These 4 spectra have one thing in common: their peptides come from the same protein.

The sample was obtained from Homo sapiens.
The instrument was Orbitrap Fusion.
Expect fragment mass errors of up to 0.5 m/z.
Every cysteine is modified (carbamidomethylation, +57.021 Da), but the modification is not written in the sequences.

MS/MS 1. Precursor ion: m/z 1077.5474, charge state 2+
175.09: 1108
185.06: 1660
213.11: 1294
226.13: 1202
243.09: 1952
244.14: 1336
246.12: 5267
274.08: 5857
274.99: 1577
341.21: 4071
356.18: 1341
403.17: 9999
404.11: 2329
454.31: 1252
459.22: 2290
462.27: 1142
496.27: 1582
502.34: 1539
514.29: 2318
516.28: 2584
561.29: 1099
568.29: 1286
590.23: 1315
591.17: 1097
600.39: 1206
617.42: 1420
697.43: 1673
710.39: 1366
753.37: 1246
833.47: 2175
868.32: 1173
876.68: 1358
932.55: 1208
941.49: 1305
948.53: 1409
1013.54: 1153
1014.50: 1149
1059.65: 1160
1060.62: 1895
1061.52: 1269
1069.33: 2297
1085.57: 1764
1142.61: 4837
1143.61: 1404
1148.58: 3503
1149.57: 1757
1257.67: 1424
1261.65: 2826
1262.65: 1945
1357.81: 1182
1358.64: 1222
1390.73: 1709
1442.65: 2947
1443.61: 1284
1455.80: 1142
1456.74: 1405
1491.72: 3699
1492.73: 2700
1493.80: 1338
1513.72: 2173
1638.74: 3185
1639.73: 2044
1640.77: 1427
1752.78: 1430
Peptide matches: {"CLELFTELAEDK[+8.0142]ENYK[+8.0142]K[+8.0142]": "99%"}
Fragment assignments: 454.31 y3 +YK[+8.0142]K[+8.0142] | 568.29 y4 +N | 697.43 y5 +E | 833.47 y6 +K[+8.0142] | 948.53 y7 +D | 1148.58 y9 +AE | 1261.65 y10 +L | 1390.73 y11 +E | 1491.72 y12 +T | 1638.74 y13 +F | 876.68 y14^2 +L | 941.49 y15^2 +E | 274.08 b2 +CL | 403.17 b3 +E | 516.28 b4 +L | 246.12 a2 | 404.11 b3 iso1 | 1149.57 y9 iso1 | 1262.65 y10 iso1 | 1492.73 y12 iso1 | 1639.73 y13 iso1

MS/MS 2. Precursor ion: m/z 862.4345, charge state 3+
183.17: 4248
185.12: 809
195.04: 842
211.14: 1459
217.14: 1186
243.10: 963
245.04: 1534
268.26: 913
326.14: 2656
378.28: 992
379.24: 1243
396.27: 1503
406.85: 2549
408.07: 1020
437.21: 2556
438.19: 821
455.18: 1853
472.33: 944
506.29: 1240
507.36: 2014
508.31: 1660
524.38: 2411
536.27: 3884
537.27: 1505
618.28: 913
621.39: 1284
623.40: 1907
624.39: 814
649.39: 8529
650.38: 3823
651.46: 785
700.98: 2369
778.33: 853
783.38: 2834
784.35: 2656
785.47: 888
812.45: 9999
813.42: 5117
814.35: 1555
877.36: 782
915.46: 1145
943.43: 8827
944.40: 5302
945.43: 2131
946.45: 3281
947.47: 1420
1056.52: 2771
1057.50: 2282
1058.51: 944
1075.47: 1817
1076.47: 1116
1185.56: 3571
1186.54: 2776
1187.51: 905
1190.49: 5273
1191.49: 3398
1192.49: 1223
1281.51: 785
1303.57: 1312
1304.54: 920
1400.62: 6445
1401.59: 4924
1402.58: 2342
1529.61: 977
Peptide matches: {"HGLEVIYMIEPIDEYCVQQLK[+8.0142]": "99%"}
Fragment assignments: 268.26 y2 +LK[+8.0142] | 396.27 y3 +Q | 524.38 y4 +Q | 623.40 y5 +V | 783.38 y6 +C | 946.45 y7 +Y | 1075.47 y8 +E | 1190.49 y9 +D | 1303.57 y10 +I | 1400.62 y11 +P | 700.98 y11^2 | 1529.61 y12 +E | 195.04 b2 +HG | 437.21 b4 +LE | 536.27 b5 +V | 649.39 b6 +I | 812.45 b7 +Y | 406.85 b7^2 | 943.43 b8 +M | 472.33 b8^2 | 1056.52 b9 +I | 1185.56 b10 +E | 378.28 y3-18 | 379.24 y3-17 | 506.29 y4-18 | 507.36 y4-17 | 915.46 a8 | 438.19 b4 iso1 | 537.27 b5 iso1 | 624.39 y5 iso1 | 650.38 b6 iso1 | 813.42 b7 iso1 | 944.40 b8 iso1 | 947.47 y7 iso1 | 1076.47 y8 iso1 | 1186.54 b10 iso1 | 1191.49 y9 iso1 | 1304.54 y10 iso1 | 1401.59 y11 iso1

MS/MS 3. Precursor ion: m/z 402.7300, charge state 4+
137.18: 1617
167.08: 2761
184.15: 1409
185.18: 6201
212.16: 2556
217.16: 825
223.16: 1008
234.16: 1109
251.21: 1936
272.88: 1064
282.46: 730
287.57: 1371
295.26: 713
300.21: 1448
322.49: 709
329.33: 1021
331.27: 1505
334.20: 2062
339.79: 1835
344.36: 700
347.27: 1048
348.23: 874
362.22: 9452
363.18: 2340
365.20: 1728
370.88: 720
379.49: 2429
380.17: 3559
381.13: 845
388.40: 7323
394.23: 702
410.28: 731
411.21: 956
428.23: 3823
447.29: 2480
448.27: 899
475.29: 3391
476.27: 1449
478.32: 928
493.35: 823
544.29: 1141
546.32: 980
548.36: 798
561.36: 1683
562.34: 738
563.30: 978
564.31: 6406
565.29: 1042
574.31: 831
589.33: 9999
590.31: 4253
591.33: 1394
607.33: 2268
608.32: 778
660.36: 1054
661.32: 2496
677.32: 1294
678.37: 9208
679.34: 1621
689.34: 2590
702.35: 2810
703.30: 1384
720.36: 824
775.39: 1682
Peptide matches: {"ELHINLIPNK[+8.0142]QDR[+10.0083]": "99%"}
Fragment assignments: 185.18 y1 +R[+10.0083] | 300.21 y2 +D | 428.23 y3 +Q | 564.31 y4 +K[+8.0142] | 678.37 y5 +N | 339.79 y5^2 | 775.39 y6 +P | 388.40 y6^2 | 380.17 b3 +ELH | 493.35 b4 +I | 607.33 b5 +N | 720.36 b6 +L | 394.23 b10^3 | 167.08 y1-18 | 411.21 y3-17 | 546.32 y4-18 | 660.36 y5-18 | 661.32 y5-17 | 362.22 b3-18 | 589.33 b5-18 | 702.35 b6-18 | 475.29 b4-18 or b12^3 | 363.18 b3-18 iso1 | 381.13 b3 iso1 | 565.29 y4 iso1 | 590.31 b5-18 iso1 | 608.32 b5 iso1 | 679.34 y5 iso1 | 703.30 b6-18 iso1

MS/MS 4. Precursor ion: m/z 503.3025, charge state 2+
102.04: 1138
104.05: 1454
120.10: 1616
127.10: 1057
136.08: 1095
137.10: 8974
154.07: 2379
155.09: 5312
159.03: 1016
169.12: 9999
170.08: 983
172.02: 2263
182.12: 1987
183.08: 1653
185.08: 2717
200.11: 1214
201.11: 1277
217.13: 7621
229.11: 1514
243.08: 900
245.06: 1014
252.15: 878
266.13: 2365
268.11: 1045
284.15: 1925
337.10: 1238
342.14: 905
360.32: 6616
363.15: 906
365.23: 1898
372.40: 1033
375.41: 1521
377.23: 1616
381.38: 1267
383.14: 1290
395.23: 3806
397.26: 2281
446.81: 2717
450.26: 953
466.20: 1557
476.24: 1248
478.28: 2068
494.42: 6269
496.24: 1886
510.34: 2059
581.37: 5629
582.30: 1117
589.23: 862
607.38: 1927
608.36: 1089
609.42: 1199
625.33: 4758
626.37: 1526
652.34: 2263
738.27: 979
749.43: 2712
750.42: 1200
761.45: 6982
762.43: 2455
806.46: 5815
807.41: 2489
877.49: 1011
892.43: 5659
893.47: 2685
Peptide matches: {"IMK[+8.0142]DILEK[+8.0142]": "99%"}
Fragment assignments: 155.09 y1 +K[+8.0142] | 284.15 y2 +E | 397.26 y3 +L | 510.34 y4 +I | 625.33 y5 +D | 761.45 y6 +K[+8.0142] | 892.43 y7 +M | 446.81 y7^2 | 245.06 b2 +IM | 496.24 b4 +K[+8.0142]D | 609.42 b5 +I | 137.10 y1-18 | 266.13 y2-18 | 363.15 b3-18 | 478.28 b4-18 | 217.13 a2 | 381.38 y6^2 or b3 | 494.42 p-18^2 | 104.05 immonium M | 626.37 y5 iso1 | 762.43 y6 iso1 | 893.47 y7 iso1

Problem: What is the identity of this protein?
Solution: Heat shock protein HSP 90-alpha (HSP90AA1, P07900).

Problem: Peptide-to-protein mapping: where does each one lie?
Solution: ELHINLIPNKQDR (75-87), CLELFTELAEDKENYKK (420-436), HGLEVIYMIEPIDEYCVQQLK (514-534), IMKDILEK (574-581).

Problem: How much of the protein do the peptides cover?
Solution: That is 59 of 732 residues, so 8%.